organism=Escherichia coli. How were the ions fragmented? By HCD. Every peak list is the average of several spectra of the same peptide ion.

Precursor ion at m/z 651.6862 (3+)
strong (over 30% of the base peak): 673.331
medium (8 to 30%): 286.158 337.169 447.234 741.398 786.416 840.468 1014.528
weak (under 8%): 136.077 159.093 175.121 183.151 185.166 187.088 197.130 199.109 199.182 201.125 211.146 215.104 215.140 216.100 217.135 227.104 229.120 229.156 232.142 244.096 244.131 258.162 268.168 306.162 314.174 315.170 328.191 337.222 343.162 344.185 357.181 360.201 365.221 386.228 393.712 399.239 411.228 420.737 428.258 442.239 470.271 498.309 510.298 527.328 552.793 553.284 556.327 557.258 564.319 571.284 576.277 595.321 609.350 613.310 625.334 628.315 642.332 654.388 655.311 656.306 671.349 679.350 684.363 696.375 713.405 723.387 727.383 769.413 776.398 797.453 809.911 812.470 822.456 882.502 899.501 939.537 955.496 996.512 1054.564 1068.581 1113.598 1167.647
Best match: VWVLGDAVVDLLPESQGR
Confidence in the match: 99%
Modifications: none | Chemical formula: C88H141N23O27 | Monoisotopic mass: 1952.0367 Da | Bond coverage: 13 of 17
Ion assignments:
y6 673.331
y6^2 337.169
b2 286.158
b8 840.468
b7 741.398
y4 447.234
y7 786.416
y9 1014.528
y5 576.277
b10 1054.564
a2 258.162
y10 1113.598
imm(W) 159.093
internal-PE 227.104
y8 899.501
internal-VD 215.104
y6-17 656.306
y1 175.121
internal-PE-28 199.109
internal-GDAV 343.162
b4 498.309
b9 939.537
internal-DL-28 201.125
internal-DL 229.120
internal-LP-28 183.151
a7 713.405
b7-18 723.387
internal-LP 211.146
internal-VVD 314.174
b8-18 822.456
a8 812.470
internal-GDA 244.096
internal-LGDA 357.181
y3 360.201
internal-VDL 328.191
y2 232.142
y7^2 393.712
internal-WVL 399.239
y9-18 996.512
internal-SQ 216.100
b11 1167.647